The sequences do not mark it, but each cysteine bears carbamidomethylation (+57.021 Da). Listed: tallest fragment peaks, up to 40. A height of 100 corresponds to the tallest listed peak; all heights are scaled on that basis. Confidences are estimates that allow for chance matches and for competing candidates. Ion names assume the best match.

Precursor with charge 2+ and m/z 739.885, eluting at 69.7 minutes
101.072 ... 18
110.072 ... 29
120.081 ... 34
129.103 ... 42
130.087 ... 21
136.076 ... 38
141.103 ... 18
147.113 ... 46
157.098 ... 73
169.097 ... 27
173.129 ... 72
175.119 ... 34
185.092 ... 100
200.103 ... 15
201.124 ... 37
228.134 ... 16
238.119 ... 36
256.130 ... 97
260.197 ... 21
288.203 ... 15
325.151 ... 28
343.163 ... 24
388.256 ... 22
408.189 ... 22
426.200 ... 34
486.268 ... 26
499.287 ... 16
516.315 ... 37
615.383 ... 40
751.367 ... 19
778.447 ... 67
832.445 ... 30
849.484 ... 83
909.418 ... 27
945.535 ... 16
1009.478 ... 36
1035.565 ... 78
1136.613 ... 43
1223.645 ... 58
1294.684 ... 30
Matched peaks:
y1 +K 147.113
y2 +L 260.197
y3 +Q 388.256
y4 +Q 516.315
y5 +V 615.383
y6 +Y 778.447
y7 +A 849.484
y8 +W 1035.565
y9 +T 1136.613
y10 +S 1223.645
y11 +A 1294.684
b2 +SP 185.092
b3 +A 256.130
b4 +S 343.163
y1-H2O 129.103
y1-NH3 130.087
y4-NH3 499.287
b3-H2O 238.119
b4-H2O 325.151
b5-H2O 426.200
a2 157.098
a3 228.134
int(PA-CO) 141.103
int(PA) 169.097
Q immonium 101.072
Y immonium 136.076
Best match: SPASTWAYVQQLK
Confidence in the match: 0.99
PTMs: none
Formula: C68H103N17O20
Share of listed intensity explained: 73%

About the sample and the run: The sample comes from Homo sapiens. Sample details: material: kidney tissue; method: LC-MS/MS, Q Exactive HF. The proteins were cleaved with trypsin. Fragment ions were generated by HCD.